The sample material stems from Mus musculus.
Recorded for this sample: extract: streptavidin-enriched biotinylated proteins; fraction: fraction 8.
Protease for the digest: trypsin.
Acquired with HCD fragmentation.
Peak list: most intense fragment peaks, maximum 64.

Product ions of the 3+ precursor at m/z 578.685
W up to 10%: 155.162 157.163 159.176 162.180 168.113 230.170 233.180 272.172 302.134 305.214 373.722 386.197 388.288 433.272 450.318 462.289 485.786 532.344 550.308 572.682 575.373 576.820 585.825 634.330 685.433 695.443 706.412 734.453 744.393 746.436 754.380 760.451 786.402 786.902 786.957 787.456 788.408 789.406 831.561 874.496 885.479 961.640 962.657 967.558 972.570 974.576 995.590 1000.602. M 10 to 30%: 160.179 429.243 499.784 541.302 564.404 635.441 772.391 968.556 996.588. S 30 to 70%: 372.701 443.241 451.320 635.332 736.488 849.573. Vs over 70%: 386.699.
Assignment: (+304.21)-QSDHILTALK(+304.21) (99%)
PTMs: a TMTpro tag on the N-terminus and a TMTpro tag on K10
Calculated monoisotopic mass: 1733.0333 Da
Bonds covered: 8 of 9
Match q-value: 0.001
Stretches of unproven order: S2-D3
Explained peaks:
m/z 305.214: whole tag
m/z 386.699: b4^2+
m/z 433.272: b1
m/z 443.241: b5^2+
m/z 451.320: y1
m/z 499.784: b6^2+
m/z 541.302: b7-H2O^2+
m/z 550.308: b7^2+
m/z 564.404: y2
m/z 572.682: parent-H2O^3+
m/z 576.820: b8-H2O^2+
m/z 585.825: b8^2+
m/z 635.332: b3
m/z 635.441: y3
m/z 736.488: y4
m/z 744.393: a4
m/z 754.380: b4-H2O
m/z 772.391: b4
m/z 831.561: y5-H2O
m/z 849.573: y5
m/z 885.479: b5
m/z 962.657: y6